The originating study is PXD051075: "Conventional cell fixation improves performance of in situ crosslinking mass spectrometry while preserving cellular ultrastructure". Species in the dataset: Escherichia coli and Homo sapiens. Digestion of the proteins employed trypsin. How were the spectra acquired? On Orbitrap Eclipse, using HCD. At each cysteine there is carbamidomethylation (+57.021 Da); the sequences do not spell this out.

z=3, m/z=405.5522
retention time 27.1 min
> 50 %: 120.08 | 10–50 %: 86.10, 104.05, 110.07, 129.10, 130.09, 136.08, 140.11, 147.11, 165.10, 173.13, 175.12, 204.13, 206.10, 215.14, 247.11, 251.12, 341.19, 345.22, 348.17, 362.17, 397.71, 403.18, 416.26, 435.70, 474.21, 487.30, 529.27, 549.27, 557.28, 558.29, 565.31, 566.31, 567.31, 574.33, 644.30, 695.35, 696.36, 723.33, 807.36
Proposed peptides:
1. VWRDQHFVK: 0.90
Mods: none | Matched intensity: 29% | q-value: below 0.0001 | Observed mass: 1213.635 Da | Order not shown by the fragments: W2-D4, Q5-V8
Ions assigned:
| m/z | ion |
|---|---|
| 110.07 | Imm-H |
| 120.08 | Imm-F |
| 129.10 | y1-H2O |
| 130.09 | y1-NH3 |
| 147.11 | y1 |
| 557.28 | b4 |
| 558.29 | y8 2+ |